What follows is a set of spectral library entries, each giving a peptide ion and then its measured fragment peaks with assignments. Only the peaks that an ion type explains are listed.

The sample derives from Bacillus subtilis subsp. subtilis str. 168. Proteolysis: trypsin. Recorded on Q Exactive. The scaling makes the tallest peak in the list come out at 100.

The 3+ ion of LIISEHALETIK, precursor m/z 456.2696
mz 199.181 | h 100 | ion a2
mz 147.113 | h 38 | ion y1
mz 110.072 | h 34 | ion imm(H)
mz 1027.543 | h 29 | ion y9
mz 129.102 | h 28 | ion y1-H2O
mz 130.086 | h 25 | ion y1-NH3
mz 811.466 | h 23 | ion y7
mz 1140.632 | h 17 | ion y10
mz 674.406 | h 17 | ion y6
mz 227.174 | h 16 | ion b2
mz 173.128 | h 13 | ion int(IS-CO)
mz 361.244 | h 9 | ion y3
mz 260.197 | h 8 | ion y2
mz 201.124 | h 8 | ion int(IS)
mz 102.055 | h 5 | ion imm(E)
mz 183.113 | h 5 | ion int(IS-H2O)
mz 603.373 | h 4 | ion y5
mz 215.140 | h 4 | ion int(TI)
mz 267.107 | h 4 | ion int(EH)
mz 187.144 | h 4 | ion int(TI-CO)
mz 940.507 | h 4 | ion y8
mz 354.142 | h 4 | ion int(SEH)
mz 425.179 | h 3 | ion int(SEHA)
mz 249.098 | h 3 | ion int(EH-H2O)
mz 467.227 | h 3 | ion int(ISEH)
mz 338.149 | h 2 | ion int(EHA)
mz 185.128 | h 2 | ion int(AL)
mz 451.227 | h 2 | ion int(EHAL)
mz 217.082 | h 2 | ion int(SE)
mz 197.127 | h 2 | ion int(TI-H2O)
Posterior probability: 99%